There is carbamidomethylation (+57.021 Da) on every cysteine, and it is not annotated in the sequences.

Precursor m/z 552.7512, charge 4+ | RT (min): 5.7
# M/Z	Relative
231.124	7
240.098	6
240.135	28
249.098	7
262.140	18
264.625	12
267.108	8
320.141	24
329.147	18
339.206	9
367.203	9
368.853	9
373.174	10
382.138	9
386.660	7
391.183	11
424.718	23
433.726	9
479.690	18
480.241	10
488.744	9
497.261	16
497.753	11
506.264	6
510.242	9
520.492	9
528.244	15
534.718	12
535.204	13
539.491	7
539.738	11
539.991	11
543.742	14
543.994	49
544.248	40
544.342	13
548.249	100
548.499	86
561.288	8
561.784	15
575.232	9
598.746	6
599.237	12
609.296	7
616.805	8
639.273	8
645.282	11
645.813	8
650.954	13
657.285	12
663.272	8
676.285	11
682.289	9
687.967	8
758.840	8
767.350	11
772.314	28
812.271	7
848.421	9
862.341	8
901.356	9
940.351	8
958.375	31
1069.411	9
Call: EKVKHEDQQQGEDEHQ[Deamidated]DK - almost certain
PTMs: deamidation on Q16
Monoisotopic mass: 2206.9727 Da
Mass error: +1.4 ppm
Matched intensity: 71%
Bonds covered: 14 of 17
Species: Homo sapiens
Neutral mass: 2206.976 Da
Assignments:
b2-H2O: 240.14
int. HE-H2O: 249.10
y2: 262.14
y4++: 264.63
int. HE: 267.11
y5-H2O++: 320.14
y5++: 329.15
b3-H2O: 339.21
b6-H2O++: 367.20
y3-H2O: 373.17
int. HED: 382.14
y6++: 386.66
y3: 391.18
b7-H2O++: 424.72
b7++: 433.73
y8++: 479.69
b8-H2O++: 488.74
b8++: 497.75
y17++++: 520.49
y4: 528.24
y9-H2O++: 534.72
y9-NH3++: 535.20
parent-H2O++++: 548.25
parent-NH3++++: 548.50
b9++: 561.78
y14+++: 575.23
y10-H2O++: 598.75
y10-NH3++: 599.24
b10-H2O++: 616.81
y5-H2O: 639.27
b11-NH3++: 645.81
y16+++: 650.95
y5: 657.29
y11-NH3++: 663.27
b17+++: 687.97
b13-H2O++: 767.35
y6: 772.31
b7-H2O: 848.42
y14++: 862.34
y7: 901.36
y8: 958.38
y9-NH3: 1069.41

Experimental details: Sample origin: Homo sapiens. Recorded for this sample: material: breast milk. Tandem mass spectra were obtained by HCD.